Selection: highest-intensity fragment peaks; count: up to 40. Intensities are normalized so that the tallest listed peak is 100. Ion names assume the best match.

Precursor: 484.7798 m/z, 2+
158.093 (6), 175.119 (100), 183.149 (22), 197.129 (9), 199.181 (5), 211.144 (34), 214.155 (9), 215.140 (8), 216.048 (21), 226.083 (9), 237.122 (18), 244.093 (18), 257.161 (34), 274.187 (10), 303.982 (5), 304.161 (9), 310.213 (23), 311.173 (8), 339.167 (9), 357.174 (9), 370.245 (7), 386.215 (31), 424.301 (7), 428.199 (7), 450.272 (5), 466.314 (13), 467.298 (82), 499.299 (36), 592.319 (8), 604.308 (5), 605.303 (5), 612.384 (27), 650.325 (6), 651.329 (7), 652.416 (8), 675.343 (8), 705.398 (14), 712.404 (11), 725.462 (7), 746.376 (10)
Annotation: y1 +R = 175.12, y4 +GPG = 386.22, y5 +L = 499.30, y6 +I = 612.38, y7 +I = 725.46, b2 +EN = 244.09, b3 +I = 357.17, y1-NH3 = 158.09, b2-H2O = 226.08, b3-H2O = 339.17
Match: ENIILGPGR
Confidence: highly likely, 95%
Other possibilities: DQLLPNLR (less likely, 5%)
Elemental formula: C42H73N13O13
Calculated mass: 967.5451 Da
Precursor error: -0.0 ppm
Explained intensity: 37%

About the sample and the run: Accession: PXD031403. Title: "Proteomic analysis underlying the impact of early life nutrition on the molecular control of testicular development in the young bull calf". The sample under study is from Bos taurus. Experimental condition: material: testes parenchyma. Cleavage enzyme: trypsin. Tandem mass spectra were obtained on Q Exactive by means of HCD fragmentation.